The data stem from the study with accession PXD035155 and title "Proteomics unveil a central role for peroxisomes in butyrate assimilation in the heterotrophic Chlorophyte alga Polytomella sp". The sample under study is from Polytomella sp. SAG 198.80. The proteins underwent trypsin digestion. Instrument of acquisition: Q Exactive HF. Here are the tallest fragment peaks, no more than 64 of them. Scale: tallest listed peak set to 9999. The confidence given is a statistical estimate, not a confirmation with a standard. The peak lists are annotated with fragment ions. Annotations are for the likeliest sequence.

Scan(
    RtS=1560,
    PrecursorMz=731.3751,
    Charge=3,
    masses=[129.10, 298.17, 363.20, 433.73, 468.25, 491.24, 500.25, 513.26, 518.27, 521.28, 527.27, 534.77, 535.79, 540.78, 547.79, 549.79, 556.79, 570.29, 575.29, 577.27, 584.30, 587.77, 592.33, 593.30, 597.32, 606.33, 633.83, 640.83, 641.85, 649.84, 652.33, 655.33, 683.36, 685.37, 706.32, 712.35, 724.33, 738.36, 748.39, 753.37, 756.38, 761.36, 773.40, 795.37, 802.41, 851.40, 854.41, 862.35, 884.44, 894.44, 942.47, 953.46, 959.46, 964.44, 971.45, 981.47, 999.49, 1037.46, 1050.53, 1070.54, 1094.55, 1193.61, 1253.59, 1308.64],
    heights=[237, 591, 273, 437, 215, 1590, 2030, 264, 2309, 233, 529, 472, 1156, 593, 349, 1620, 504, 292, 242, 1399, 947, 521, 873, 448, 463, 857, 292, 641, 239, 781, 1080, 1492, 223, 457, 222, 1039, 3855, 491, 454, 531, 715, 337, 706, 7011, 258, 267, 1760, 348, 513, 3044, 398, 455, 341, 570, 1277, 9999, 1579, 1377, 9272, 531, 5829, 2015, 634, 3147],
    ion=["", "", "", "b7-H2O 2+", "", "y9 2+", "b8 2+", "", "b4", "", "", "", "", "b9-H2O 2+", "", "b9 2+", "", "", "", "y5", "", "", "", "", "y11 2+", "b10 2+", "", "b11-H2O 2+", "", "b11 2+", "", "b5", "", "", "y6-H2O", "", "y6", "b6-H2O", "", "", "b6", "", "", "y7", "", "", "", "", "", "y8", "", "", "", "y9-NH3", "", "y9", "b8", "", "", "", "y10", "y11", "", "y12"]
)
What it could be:
  RFVDHTKDVLSVAFSSNNR 99%
Formula: C95H150N30O30; Calculated monoisotopic mass: 2191.1134 Da; Precursor mass error: -4.5 ppm; Matched intensity: 63%; Bond coverage: 11 of 18; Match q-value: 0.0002; Protein: Guanine nucleotide-binding protein subunit beta-like protein (PPAR00522_LOCUS1000, A0A7S0UK89); Protein positions: 101-119; Order not fixed by the main ion series: R1-D4, S15-R19